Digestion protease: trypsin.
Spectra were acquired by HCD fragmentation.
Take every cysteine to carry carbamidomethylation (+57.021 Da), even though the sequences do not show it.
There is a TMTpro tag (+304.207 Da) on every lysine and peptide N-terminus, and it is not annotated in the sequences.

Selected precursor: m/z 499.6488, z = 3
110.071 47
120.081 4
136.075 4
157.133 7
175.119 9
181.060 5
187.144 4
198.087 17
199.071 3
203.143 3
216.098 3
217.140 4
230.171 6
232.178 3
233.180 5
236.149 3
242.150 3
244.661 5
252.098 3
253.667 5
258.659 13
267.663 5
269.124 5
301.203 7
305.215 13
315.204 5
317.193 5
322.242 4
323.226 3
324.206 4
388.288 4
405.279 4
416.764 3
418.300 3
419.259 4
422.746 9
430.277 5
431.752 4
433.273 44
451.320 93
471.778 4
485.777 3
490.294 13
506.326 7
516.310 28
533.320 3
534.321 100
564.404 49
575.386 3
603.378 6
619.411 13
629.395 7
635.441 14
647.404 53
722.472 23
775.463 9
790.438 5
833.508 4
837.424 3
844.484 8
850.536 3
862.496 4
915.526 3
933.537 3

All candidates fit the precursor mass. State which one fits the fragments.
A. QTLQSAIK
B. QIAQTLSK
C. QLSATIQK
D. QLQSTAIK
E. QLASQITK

A.

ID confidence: 0.99
Peak assignments: y1+ (451.320), y2+ (564.404), y3+ (635.441), y4+ (722.472), y5+ (850.536), b1+ (433.273), b2+ (534.321), b3+ (647.404), b4+ (775.463), b5+ (862.496), b6+ (933.537), y5-NH3+ (833.508), y5-H2O++ (416.764), b2-H2O+ (516.310), b3-H2O+ (629.395), b5-H2O+ (844.484), b6-H2O+ (915.526), a1+ (405.279), a2+ (506.326), a3+ (619.411), int. QS-H2O (198.087), int. QS (216.098), int. LQ (242.150), cleaved tag (305.215)